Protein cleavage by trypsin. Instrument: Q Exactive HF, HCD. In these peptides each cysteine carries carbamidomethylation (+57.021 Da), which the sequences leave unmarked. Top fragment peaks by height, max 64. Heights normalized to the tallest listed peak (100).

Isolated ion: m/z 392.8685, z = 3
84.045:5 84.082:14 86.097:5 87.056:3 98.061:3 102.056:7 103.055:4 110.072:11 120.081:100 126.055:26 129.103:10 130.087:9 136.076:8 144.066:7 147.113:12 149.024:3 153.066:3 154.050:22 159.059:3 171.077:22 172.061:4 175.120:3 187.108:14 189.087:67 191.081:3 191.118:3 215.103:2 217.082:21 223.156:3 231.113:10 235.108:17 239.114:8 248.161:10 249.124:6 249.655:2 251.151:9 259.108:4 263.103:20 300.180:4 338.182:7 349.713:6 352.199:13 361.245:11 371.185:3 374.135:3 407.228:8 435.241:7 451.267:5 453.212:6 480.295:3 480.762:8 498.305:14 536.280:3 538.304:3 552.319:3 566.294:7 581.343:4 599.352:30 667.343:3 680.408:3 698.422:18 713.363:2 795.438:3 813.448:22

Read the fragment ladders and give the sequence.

Converting the precursor at m/z 392.8685 (3+) to neutral mass gives 1175.584 Da.

y-ion ladder, read starting at the C-terminus, from H2O plus a proton (19.018):
y1 147.113: +128.095 = K
y2 248.161: +101.048 = T
y3 361.245: +113.084 = L/I
y4 498.305: +137.060 = H
y5 599.352: +101.047 = T
y6 698.422: +99.070 = V
y7 813.448: +115.026 = D
Interval from the last y ion to the full peptide (MH+): 363.14 = an unresolved gap

These steps get as far as <gap 363.14>DVTHLTK, leaving the gaps open. I and L are not distinguished.

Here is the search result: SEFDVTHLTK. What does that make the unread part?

SEF weighs 363.143, for the gap of 363.14.
Total: 1175.582 Da calculated, 1175.584 Da from the precursor.

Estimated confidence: high, 99%
Annotation:
ion	m/z
imm. F	120.081
a2	189.087
y5	599.352
y7	813.448
b2	217.082
FD internal	263.103
y6	698.422
FD-CO internal	235.108
y4	498.305
imm. K-NH3	84.082
DV-CO internal	187.108
THL internal	352.199
y1	147.113
y3	361.245
imm. H	110.072
y1-H2O	129.103
y2	248.161
y1-NH3	130.087
HL internal	251.151
TH internal	239.114
y8^2	480.762
y7^2	407.228
VTH internal	338.182
imm. E	102.056
y6^2	349.713
DVTH internal	453.212
imm. E-H2O	84.045
imm. L/I	86.097
VTHL internal	451.267
y5^2	300.180
y5-H2O	581.343
y7-H2O	795.438
y9-H2O^2	536.280
HL-CO internal	223.156
y4-H2O	480.295
y6-H2O	680.408
DV internal	215.103
y4^2	249.655